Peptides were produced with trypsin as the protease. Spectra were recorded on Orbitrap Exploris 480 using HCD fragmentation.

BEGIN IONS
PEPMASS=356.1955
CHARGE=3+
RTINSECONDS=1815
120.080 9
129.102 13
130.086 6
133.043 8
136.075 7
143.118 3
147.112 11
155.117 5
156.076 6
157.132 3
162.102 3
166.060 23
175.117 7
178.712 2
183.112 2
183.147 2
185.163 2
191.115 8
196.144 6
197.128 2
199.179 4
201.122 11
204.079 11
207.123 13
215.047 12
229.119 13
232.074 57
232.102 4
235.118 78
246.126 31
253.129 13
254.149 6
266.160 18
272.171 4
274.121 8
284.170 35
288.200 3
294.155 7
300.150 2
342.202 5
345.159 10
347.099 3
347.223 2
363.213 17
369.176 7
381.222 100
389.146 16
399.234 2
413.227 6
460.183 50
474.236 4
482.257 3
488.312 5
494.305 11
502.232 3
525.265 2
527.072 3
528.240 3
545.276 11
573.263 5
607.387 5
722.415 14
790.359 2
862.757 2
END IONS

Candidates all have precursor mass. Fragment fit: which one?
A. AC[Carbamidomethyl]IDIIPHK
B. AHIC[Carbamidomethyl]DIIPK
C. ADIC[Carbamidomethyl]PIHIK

Answer: A

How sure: 99%
Peaks accounted for: 129.102 y1-H2O+; 130.086 y1-NH3+; 133.043 C(cam) immonium; 147.112 y1+; 191.115 y3++; 201.122 internal ID-CO; 204.079 a2+; 207.123 internal PH-CO; 229.119 internal ID; 232.074 b2+; 235.118 internal PH; 246.126 internal C[Carbamidomethyl]I-CO; 266.160 y2-H2O+; 274.121 internal C[Carbamidomethyl]I; 284.170 y2+; 342.202 internal IDI; 345.159 b3+; 363.213 y3-H2O+; 381.222 y3+; 389.146 internal C[Carbamidomethyl]ID; 460.183 b4+; 494.305 y4+; 502.232 internal C[Carbamidomethyl]IDI; 545.276 a5+; 573.263 b5+; 607.387 y5+; 722.415 y6+